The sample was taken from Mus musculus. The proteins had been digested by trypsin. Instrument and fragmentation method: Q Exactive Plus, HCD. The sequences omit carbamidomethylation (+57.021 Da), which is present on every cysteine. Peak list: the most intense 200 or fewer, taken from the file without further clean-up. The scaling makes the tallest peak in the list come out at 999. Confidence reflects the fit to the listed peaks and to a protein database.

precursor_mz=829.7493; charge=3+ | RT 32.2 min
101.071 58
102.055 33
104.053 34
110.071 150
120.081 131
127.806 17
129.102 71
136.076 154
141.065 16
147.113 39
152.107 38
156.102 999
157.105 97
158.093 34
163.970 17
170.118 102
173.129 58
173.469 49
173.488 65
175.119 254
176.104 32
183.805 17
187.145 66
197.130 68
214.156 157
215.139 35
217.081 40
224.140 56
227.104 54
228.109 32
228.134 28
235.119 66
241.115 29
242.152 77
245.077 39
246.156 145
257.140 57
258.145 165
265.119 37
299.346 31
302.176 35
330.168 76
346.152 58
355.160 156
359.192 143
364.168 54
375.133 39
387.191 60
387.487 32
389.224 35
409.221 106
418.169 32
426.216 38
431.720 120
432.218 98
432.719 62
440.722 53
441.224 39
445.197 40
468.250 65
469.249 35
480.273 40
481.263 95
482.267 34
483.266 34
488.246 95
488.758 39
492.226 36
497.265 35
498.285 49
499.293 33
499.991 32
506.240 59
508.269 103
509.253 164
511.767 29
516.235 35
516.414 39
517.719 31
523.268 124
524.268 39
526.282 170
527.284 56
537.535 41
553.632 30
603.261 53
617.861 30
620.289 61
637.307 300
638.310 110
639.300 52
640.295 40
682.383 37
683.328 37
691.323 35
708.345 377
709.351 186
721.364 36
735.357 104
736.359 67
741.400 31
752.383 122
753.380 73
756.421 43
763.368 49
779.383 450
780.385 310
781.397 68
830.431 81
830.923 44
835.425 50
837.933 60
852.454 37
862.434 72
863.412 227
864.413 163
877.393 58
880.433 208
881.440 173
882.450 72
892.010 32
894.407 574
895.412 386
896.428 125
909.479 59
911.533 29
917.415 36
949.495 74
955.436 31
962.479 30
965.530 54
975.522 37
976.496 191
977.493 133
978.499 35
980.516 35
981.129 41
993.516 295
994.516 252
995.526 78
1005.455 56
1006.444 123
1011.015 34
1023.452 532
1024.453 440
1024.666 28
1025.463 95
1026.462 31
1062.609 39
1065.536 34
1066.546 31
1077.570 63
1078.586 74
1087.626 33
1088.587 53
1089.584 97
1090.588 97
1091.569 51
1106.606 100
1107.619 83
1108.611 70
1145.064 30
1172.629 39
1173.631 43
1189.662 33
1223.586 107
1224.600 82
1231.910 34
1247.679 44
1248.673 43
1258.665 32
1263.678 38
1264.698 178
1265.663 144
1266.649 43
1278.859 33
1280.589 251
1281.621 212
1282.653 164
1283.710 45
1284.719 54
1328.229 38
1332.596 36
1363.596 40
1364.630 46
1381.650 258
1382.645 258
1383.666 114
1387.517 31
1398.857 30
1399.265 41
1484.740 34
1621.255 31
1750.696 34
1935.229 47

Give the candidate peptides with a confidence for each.
QLFHPEQLITGK[Lactyl]EDAANNYAR, 0.90

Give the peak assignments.
175.119	y1+ +R
246.156	y2+ +A
409.221	y3+ +Y
523.268	y4+ +N
637.307	y5+ +N
708.345	y6+ +A
779.383	y7+ +A
894.407	y8+ +D
1023.452	y9+ +E
1223.586	y10+ +K[Lactyl]
1280.589	y11+ +G
1381.650	y12+ +T
691.323	y12++
242.152	b2+ +QL
389.224	b3+ +F
526.282	b4+ +H
752.383	b6+ +PE
880.433	b7+ +Q
440.722	b7++
993.516	b8+ +L
497.265	b8++
1106.606	b9+ +I
158.093	y1-NH3+
506.240	y4-NH3+
620.289	y5-NH3+
877.393	y8-NH3+
1005.455	y9-H2O+
1364.630	y12-NH3+
224.140	b2-H2O+
508.269	b4-H2O+
509.253	b4-NH3+
735.357	b6-NH3+
862.434	b7-H2O+
863.412	b7-NH3+
431.720	b7-H2O++
975.522	b8-H2O+
976.496	b8-NH3+
488.758	b8-NH3++
1088.587	b9-H2O+
1089.584	b9-NH3+
101.071	a1+
214.156	a2+
498.285	a4+
965.530	a8+
187.145	internal-IT-CO
197.130	internal-IT-H2O
215.139	internal-IT
217.081	internal-ED-CO
227.104	internal-PE
235.119	internal-HP
245.077	internal-ED
258.145	internal-GK[Lactyl]
330.168	internal-K[Lactyl]E
355.160	internal-PEQ
359.192	internal-TGK[Lactyl]
387.191	internal-GK[Lactyl]E
445.197	internal-K[Lactyl]ED
468.250	internal-PEQL
492.226	internal-HPEQ
516.235	internal-K[Lactyl]EDA
682.383	internal-PEQLIT
102.055	imm(E)
110.071	imm(H)
120.081	imm(F)
136.076	imm(Y)
432.218	b7-H2O++ 13C
432.719	b7-H2O++ 13C2
441.224	b7++ 13C
469.249	internal-PEQL 13C
499.293	a4+ 13C
524.268	y4+ 13C
527.284	b4+ 13C
638.310	y5+ 13C
709.351	y6+ 13C
736.359	b6-NH3+ 13C
753.380	b6+ 13C
780.385	y7+ 13C
864.413	b7-NH3+ 13C
881.440	b7+ 13C
882.450	b7+ 13C2
895.412	y8+ 13C
977.493	b8-NH3+ 13C
978.499	b8-NH3+ 13C2
994.516	b8+ 13C
995.526	b8+ 13C2
1024.453	y9+ 13C
1025.463	y9+ 13C2
1026.462	y9+ 13C3
1090.588	b9-NH3+ 13C
1107.619	b9+ 13C
1224.600	y10+ 13C
1382.645	y12+ 13C